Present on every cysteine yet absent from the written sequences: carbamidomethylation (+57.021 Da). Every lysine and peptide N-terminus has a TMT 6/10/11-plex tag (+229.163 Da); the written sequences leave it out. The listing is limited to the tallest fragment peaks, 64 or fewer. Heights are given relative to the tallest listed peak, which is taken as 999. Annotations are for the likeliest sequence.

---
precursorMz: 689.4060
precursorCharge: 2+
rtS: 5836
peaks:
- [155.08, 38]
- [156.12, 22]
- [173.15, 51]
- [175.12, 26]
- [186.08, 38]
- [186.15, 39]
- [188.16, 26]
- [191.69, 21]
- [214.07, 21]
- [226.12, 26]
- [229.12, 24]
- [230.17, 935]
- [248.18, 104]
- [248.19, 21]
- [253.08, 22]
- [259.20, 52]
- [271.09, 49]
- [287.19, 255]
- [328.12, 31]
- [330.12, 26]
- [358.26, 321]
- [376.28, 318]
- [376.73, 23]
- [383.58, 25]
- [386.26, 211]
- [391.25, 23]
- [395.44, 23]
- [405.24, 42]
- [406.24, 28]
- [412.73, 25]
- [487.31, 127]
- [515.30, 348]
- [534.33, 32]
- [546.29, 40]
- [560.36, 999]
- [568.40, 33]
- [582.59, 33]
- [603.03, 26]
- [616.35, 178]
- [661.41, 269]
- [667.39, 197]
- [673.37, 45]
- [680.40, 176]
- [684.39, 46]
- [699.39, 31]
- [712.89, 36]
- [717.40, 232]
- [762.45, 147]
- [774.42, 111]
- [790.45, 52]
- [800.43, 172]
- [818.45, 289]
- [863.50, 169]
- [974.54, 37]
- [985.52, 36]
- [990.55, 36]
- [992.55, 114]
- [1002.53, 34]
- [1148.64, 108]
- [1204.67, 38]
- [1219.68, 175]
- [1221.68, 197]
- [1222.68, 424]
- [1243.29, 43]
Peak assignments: y1 (376.28), y3 (560.36), y4 (661.41), y5 (762.45), y6 (863.50), y7 (992.55), b1 (287.19), b2 (386.26), b3 (515.30), b4 (616.35), b5 (717.40), b6 (818.45), b8 (1002.53), y7-H2O (974.54), b5-H2O (699.39), b6-H2O (800.43), a1 (259.20), a2 (358.26), a3 (487.31), a6 (790.45), parent-H2O++ (680.40), VE internal (229.12), cleaved tag (230.17)
Best match: GVETTTPSK
ID confidence: 99%
Modified residues: only the fixed ones | Chemical formula: C54[13C]8H106N12[15N]2O20 | Cleavages seen: 7 of 8 | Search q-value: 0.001 | Precursor neutral mass: 1376.797 Da

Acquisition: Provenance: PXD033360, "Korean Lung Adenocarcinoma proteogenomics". Sample: Homo sapiens. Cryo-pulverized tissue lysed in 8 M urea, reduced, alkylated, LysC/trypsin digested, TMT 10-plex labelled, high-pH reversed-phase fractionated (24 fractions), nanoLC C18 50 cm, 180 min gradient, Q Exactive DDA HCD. Sample conditions: material: lung tissue; clinical group: never-smoker lung adenocarcinoma without EGFR or ALK alteration; extract: tryptic peptides, high-pH reversed-phase fraction, global proteome; fraction: 12. Cleaved with trypsin. Precursors were fragmented using HCD; instrument: Q Exactive.